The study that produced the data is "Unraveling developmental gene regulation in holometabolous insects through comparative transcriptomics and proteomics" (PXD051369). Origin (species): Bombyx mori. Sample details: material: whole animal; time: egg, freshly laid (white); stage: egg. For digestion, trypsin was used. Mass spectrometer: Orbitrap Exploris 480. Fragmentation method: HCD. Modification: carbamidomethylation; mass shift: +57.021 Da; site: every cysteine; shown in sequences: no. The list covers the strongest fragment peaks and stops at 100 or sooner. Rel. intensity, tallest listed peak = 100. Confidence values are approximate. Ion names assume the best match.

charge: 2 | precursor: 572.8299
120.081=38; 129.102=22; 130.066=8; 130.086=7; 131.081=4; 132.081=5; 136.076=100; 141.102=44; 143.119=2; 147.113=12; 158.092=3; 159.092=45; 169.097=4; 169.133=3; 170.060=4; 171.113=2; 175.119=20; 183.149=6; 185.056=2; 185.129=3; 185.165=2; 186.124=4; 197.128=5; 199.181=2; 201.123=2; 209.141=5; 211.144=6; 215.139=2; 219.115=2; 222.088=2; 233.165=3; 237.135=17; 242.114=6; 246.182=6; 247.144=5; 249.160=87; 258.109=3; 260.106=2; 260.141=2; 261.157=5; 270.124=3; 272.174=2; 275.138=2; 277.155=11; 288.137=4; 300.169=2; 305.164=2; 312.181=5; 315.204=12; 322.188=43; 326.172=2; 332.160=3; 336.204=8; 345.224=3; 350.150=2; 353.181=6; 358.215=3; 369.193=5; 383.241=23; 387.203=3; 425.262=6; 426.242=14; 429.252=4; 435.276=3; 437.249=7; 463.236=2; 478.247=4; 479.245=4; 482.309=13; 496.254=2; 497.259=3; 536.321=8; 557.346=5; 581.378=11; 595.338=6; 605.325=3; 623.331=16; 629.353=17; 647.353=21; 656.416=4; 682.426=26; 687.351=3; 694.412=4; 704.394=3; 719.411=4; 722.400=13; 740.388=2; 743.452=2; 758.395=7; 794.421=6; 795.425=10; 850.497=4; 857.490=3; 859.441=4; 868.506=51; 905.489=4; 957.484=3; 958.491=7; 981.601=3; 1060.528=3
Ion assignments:
- 136.076: immonium Y
- 249.160: a2
- 868.506: y7
- 159.092: immonium W
- 682.426: y6
- 383.241: y3
- 129.102: y1-H2O
- 237.135: internal-VH
- 426.242: y7-NH3²⁺
- 482.309: y4
- 147.113: y1
- 581.378: y5
- 277.155: b2
- 336.204: internal-VVH
- 130.086: y1-NH3
- 437.249: internal-TVVH
- 246.182: y2
- 209.141: internal-VH-CO
- 369.193: internal-WTV-H2O
- 850.497: y7-H2O
- 288.137: internal-WT
- 270.124: internal-WT-H2O
- 387.203: internal-WTV
- 201.123: internal-TV
- 300.169: internal-IW
- 463.236: b3
- 260.141: internal-WT-CO
- 272.174: internal-IW-CO
Candidate peptides:
1. YIWTVVHVK (firm)
Modifications: none | Formula: C57H85N13O12 | Bonds covered: 7 of 8 | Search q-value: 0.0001 | Source protein: DNA/RNA non-specific endonuclease domain-containing protein (A0A8R1WHH6) | Residues: 314-322 | Protein's organism: Bombyx mori
Looks chimeric with: KPLFAVSNTEGFLHR/3 at m/z 572.65, with y1 175.119, y2 312.181, y3 425.262, b5 557.346, y5 629.353, b6 656.416, y6 758.395, b8 857.490, y7 859.441